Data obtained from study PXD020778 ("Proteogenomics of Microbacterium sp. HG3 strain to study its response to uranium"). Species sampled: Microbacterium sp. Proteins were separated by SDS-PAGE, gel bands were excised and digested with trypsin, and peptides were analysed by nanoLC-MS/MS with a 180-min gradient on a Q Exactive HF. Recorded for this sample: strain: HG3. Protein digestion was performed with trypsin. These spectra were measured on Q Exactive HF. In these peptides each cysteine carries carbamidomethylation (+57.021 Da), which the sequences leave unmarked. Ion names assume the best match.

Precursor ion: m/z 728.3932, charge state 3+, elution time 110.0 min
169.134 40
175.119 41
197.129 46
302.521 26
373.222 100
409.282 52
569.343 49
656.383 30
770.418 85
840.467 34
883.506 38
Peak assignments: 169.134 -> a2, 175.119 -> y1, 197.129 -> b2, 373.222 -> y3, 409.282 -> b4, 569.343 -> y5, 770.418 -> y7, 840.467 -> b8, 883.506 -> y8
Possible sequences:
1. PVIVATQMLESMINSPVPTR: fairly high
Elemental formula: C95H163N25O29S2
Explained intensity: 90%
Bonds covered: 8 of 19
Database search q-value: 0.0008
Residues whose order the peaks leave open: P1-V2, I3-V4, A5-M8, L9-M12, N14-S15, P16-V17, P18-T19